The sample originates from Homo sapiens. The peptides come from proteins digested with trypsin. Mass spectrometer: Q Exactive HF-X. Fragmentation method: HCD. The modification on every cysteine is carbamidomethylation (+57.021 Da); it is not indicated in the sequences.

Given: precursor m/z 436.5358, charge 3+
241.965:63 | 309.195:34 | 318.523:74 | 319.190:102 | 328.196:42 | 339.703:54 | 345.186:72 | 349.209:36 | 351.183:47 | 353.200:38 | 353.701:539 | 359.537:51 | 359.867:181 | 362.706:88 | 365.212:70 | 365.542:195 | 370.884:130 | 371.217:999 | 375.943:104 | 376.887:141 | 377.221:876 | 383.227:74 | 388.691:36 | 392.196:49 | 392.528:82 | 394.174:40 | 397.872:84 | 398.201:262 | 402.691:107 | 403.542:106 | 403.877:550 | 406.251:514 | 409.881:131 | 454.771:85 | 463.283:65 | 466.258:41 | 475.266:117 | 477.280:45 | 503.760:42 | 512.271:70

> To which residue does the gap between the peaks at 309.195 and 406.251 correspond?
Gap 97.056: proline (P), residue mass 97.053.

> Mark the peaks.
309.195 = y2+ | 319.190 = b5-H3PO4++ | 402.691 = b6-H3PO4++ | 403.877 = p-H3PO4+++ | 406.251 = y3+ | 475.266 = y4-H3PO4+ | 512.271 = y8-H3PO4++

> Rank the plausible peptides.
WGR[+6.0201]S[+79.9663]R[+6.0201]S[+79.9663]PQR[+6.0201]
Posterior probability: 0.99
Not ruled out: nothing close

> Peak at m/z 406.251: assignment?
m/z 406.251: y3+, the last 3 residues (PQR), charge 1+.

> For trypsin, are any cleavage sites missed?
None present.

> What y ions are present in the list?
y2 and y3.